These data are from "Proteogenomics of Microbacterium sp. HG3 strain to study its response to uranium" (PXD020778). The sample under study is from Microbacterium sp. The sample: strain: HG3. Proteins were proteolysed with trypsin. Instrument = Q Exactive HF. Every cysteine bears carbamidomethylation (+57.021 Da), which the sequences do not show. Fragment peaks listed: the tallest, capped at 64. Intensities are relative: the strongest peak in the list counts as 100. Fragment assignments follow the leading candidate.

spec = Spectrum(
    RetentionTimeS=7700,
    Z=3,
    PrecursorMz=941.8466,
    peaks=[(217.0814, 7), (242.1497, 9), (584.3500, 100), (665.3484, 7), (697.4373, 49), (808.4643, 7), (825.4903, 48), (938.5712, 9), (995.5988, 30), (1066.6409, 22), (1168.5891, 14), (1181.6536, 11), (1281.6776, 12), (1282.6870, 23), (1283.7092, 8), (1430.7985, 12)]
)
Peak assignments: 584.35 y5 | 697.44 y6 | 825.49 y7 | 938.57 y8 | 995.60 y9 | 1066.64 y10 | 1181.65 y11 | 1282.69 y12 | 1168.59 b12 | 1281.68 b13 | 808.46 y7-17 | 665.35 b8-18 | 217.08 internal TD | 242.15 internal LQ
Sequence: ATGPTAALLQDELLFTDAGLQLPALQR, probability 90%
Modifications: none
Elemental formula: C126H207N33O40
Error: +0.1 ppm
Neutral mass: 2822.518 Da
Order taken from the database: A1-E12, L14-F15, P23-R27